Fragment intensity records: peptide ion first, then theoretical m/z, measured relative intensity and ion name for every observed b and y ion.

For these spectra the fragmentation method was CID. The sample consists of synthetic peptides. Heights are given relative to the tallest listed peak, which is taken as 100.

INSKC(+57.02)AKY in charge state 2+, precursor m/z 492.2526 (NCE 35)
182.0812	37	y1
228.1343	33	b2
271.1256	3	y4^2+
310.1761	15	y2
315.1663	7	b3
335.1731	2	y5^2+
337.6682	5	b6^2+
378.6891	12	y6^2+
381.2133	10	y3
401.7156	92	b7^2+
435.7105	100	y7^2+
443.2613	8	b4
541.2439	22	y4
603.2919	9	b5
669.3389	13	y5
674.3290	28	b6
756.3709	71	y6
802.4240	41	b7
870.4138	22	y7

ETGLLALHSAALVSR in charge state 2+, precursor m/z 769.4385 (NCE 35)
262.1510	3	y2
288.1190	2	b3
361.2194	4	y3
401.2031	4	b4
420.7379	3	y8^2+
474.3035	7	y4
477.2800	1	y9^2+
497.2718	2	b10^2+
512.7985	5	y10^2+
514.2871	5	b5
545.3406	8	y5
569.3406	14	y11^2+
585.3243	10	b6
616.3777	17	y6
625.8826	7	y12^2+
654.3933	18	y13^2+
698.4083	8	b7
703.4097	52	y7
704.9172	19	y14^2+
835.4672	18	b8
840.4686	100	y8
922.4993	9	b9
953.5527	56	y9
993.5364	4	b10
1024.5898	60	y10
1064.5735	5	b11
1137.6738	21	y11
1177.6576	6	b12
1250.7579	2	y12
1276.7260	8	b13
1307.7794	2	y13
1363.7579	2	b14

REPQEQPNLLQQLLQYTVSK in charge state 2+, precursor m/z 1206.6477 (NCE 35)
434.2609	16	y4
511.2623	13	b4
597.3243	28	y5
604.3377	3	y10^2+
640.3049	54	b5
660.8797	1	y11^2+
667.3466	3	b11^2+
717.4218	1	y12^2+
725.3828	24	y6
731.3759	12	b12^2+
768.3635	100	b6
774.4432	3	y13^2+
787.9179	24	b13^2+
822.9696	15	y14^2+
838.4669	32	y7
844.4600	22	b14^2+
865.4163	6	b7
908.4892	24	b15^2+
951.5510	32	y8
979.4592	25	b8
990.0209	32	b16^2+
1015.5495	10	y17^2+
1040.5447	22	b17^2+
1064.0758	26	y18^2+
1079.6095	19	y9
1090.0790	29	b18^2+
1092.5432	50	b9
1128.5972	4	y19^2+
1133.5950	22	b19^2+
1320.7522	16	y11
1333.6859	57	b11
1433.8362	10	y12
1461.7445	38	b12
1547.8792	12	y13
1574.8285	53	b13
1644.9319	62	y14
1687.9126	71	b14
1772.9905	24	y15
1815.9712	44	b15
1902.0331	1	y16
1979.0345	34	b16

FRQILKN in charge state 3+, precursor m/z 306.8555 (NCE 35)
133.0608	3	y1
187.6235	8	y3^2+
216.6213	11	b3^2+
244.1656	11	y4^2+
261.1557	30	y2
273.1634	17	b4^2+
329.7054	6	b5^2+
374.2398	100	y3
386.2454	14	y6^2+
393.7529	3	b6^2+
432.2354	26	b3
487.3239	8	y4
545.3195	9	b4

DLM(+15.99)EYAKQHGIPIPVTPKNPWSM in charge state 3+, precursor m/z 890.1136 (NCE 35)
376.1537	4	b3
381.6838	1	y6^2+
423.1697	1	y3
480.7340	2	y8^2+
505.1963	6	b4
520.2224	8	y4
566.7582	6	b9^2+
578.7946	24	y10^2+
595.2690	20	b10^2+
634.2654	4	y5
635.3367	15	y11^2+
651.8110	41	b11^2+
668.2596	9	b5
683.8630	16	y12^2+
700.3373	17	b12^2+
739.2967	10	b6
740.4050	11	y13^2+
756.8794	64	b13^2+
762.3604	3	y6
768.9158	3	y14^2+
805.4058	5	b14^2+
837.4453	4	y15^2+
854.9400	10	b15^2+
859.4131	29	y7
867.3917	2	b7
905.4638	9	b16^2+
953.9902	2	b17^2+
960.4608	19	y8
965.5220	6	y17^2+
995.4503	3	b8
1001.0406	5	y18^2+
1018.0377	6	b18^2+
1059.5292	3	y9
1075.0592	10	b19^2+
1082.5723	6	y19^2+
1123.5856	1	b20^2+
1132.5092	4	b9
1147.0935	5	y20^2+
1156.5819	100	y10
1189.5306	3	b10
1216.6252	9	b21^2+
1220.6112	4	y21^2+
1269.6660	4	y11
1302.6147	47	b11
1366.7188	48	y12
1512.7516	7	b13
1536.8243	2	y14

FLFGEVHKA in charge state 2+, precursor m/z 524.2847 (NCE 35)
218.1499	11	y2
261.1598	37	b2
355.2088	8	y3
394.2085	44	y7^2+
408.2282	6	b3
415.7134	1	b7^2+
450.7505	12	y8^2+
454.2773	7	y4
465.2496	14	b4
479.7609	62	b8^2+
583.3198	3	y5
594.2922	2	b5
640.3413	33	y6
693.3607	3	b6
787.4097	100	y7
830.4196	14	b7
900.4938	3	y8
958.5145	3	b8

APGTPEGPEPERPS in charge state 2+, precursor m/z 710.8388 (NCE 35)
327.1663	16	b4
359.2037	6	y3
424.2191	1	b5
488.2463	1	y4
547.7593	48	y10^2+
553.2617	10	b6
585.2991	41	y5
598.2831	10	y11^2+
610.2831	24	b7
626.7938	2	y12^2+
658.3175	7	b13^2+
675.3203	33	y13^2+
811.3945	19	y7
836.3785	23	b9
868.4159	36	y8
933.4312	1	b10
997.4585	4	y9
1062.4739	6	b11
1094.5112	100	y10
1195.5590	3	y11
1218.5750	6	b12
1252.5804	9	y12

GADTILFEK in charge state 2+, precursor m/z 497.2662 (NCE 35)
147.1128	2	y1
244.0928	10	b3
276.1554	9	y2
345.1405	21	b4
423.2238	64	y3
433.2369	18	y7^2+
458.2245	55	b5
468.7555	1	y8^2+
536.3079	100	y4
571.3086	44	b6
649.3920	36	y5
718.3770	13	b7
750.4396	30	y6
847.4196	20	b8
865.4666	63	y7